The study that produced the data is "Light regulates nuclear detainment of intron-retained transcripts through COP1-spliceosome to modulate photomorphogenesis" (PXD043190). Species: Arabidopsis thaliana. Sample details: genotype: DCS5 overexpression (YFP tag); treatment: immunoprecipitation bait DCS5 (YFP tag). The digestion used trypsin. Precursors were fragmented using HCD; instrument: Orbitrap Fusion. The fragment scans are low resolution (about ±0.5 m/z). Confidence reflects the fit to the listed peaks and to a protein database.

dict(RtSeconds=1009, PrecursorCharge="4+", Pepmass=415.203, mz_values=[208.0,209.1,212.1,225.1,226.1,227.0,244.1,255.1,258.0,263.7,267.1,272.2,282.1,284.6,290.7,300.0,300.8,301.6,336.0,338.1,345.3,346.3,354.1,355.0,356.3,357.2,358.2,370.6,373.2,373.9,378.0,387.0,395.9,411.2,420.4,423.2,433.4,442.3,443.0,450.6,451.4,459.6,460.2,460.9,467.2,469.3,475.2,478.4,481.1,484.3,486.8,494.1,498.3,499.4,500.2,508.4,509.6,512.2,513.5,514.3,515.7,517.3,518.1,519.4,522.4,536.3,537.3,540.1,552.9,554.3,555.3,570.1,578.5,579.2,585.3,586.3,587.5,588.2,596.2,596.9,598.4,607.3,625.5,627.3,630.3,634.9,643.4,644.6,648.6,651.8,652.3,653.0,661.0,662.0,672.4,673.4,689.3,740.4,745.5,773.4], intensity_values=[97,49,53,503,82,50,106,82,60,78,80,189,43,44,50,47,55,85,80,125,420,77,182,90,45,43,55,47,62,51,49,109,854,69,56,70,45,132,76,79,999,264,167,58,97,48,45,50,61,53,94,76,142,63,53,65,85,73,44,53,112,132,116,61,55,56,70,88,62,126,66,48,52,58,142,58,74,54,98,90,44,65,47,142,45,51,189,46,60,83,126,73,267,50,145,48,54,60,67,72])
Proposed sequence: ISHESADQTSSSRPR (99%)
Calculated monoisotopic mass: 1656.7816 Da | Cleavages seen: 8 of 14 | Measured neutral mass: 1656.783 Da | Specificity: one end was not made by the enzyme | Order not shown by the fragments: I1-H3, S10-R13, P14-R15
What each peak is:
- y7++, 395.9
- y9+++ or y6++, 345.3
- y12++, 661.0
- y8++, 459.6
- y2, 272.2
- y6-NH3, 672.4
- y5-NH3, 585.3
- y9++, 517.3
- b5, 554.3
- b3, 338.1
- y11++, 596.2
- b4, 467.2
- b7, 740.4
- y5-NH3 isotope, 586.3
- y6, 689.3
- y6-NH3 isotope, 673.4